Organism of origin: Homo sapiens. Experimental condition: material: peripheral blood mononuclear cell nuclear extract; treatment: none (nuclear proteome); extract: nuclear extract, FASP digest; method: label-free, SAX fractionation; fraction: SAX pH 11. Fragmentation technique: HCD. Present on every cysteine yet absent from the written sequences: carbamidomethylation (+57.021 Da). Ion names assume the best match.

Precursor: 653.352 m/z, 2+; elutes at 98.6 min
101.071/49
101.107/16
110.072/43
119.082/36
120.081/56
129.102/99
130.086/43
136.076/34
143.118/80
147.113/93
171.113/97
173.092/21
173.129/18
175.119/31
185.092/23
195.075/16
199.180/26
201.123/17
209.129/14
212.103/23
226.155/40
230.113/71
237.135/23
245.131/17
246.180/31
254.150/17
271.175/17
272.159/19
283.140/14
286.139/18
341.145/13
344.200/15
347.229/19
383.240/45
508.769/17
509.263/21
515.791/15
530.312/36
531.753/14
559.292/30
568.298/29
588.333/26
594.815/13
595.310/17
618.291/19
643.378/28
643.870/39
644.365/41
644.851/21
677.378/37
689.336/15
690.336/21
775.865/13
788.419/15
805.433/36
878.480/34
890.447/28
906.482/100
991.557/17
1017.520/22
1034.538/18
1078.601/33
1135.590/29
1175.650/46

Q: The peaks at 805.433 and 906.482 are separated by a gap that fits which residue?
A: With a residue mass of 101.048, threonine (T) matches the gap of 101.049.

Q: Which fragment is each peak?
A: 101.071 -> Q immonium, 101.107 -> K immonium, 110.072 -> H immonium, 120.081 -> F immonium, 129.102 -> y1-H2O, 130.086 -> y1-NH3, 143.118 -> a2, 147.113 -> y1, 171.113 -> b2, 173.092 -> internal-AT, 212.103 -> internal-TQ-H2O, 230.113 -> internal-TQ, 237.135 -> internal-HV, 246.180 -> y2, 254.150 -> b3-H2O, 272.159 -> b3, 383.240 -> y3, 508.769 -> y8-H2O^2, 509.263 -> y8-NH3^2, 530.312 -> y4, 559.292 -> y9-H2O^2, 568.298 -> y9^2, 594.815 -> y10-H2O^2, 595.310 -> y10-NH3^2, 677.378 -> y5, 805.433 -> y6, 906.482 -> y7, 1017.520 -> y8-NH3, 1034.538 -> y8, 1135.590 -> y9

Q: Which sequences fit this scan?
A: VATQTQFFHVK
Assignment confidence: 99%

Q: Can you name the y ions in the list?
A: y1, y2, y3, y4, y5, y6, y7, y8 and y9.

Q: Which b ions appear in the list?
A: b2 and b3.

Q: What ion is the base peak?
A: For m/z 906.482, the assignment is y7: the last 7 residues (TQFFHVK), charge 1+.

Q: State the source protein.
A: Pyrin and HIN domain-containing protein 1 (PYHIN1, Q6K0P9), residues 243 to 253 (shared; other genes: 1).